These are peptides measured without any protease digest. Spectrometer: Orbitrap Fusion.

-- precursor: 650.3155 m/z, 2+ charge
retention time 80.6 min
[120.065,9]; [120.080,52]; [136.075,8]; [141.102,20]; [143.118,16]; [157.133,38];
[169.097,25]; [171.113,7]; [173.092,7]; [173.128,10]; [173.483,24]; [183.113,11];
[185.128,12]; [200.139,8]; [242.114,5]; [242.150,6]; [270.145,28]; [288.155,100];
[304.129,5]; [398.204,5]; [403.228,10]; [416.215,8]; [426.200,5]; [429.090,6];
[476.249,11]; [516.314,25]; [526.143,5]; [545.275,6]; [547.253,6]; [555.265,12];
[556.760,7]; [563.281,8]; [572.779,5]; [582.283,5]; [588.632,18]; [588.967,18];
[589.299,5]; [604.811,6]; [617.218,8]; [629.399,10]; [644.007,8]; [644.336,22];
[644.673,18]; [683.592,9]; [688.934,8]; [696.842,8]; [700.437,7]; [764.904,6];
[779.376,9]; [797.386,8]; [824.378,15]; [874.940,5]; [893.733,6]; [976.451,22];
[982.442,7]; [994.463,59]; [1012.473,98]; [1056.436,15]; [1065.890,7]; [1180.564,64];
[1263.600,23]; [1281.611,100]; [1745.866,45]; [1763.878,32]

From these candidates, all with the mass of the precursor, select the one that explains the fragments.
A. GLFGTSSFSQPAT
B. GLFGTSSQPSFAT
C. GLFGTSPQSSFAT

A, that is, GLFGTSSFSQPAT.

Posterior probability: 0.99
Peak labels: y1 (120.065), imm(F) (120.080), int(PA-CO) (141.102), a2 (143.118), int(PA) (169.097), b2 (171.113), y2-H2O (173.092), y3-H2O (270.145), y3 (288.155), y4-H2O (398.204), y4 (416.215), b5 (476.249), b6-H2O (545.275), b6 (563.281), b8-H2O (779.376), b8 (797.386), y8 (824.378), y10 (982.442), b10-H2O (994.463), b10 (1012.473), b12 (1180.564)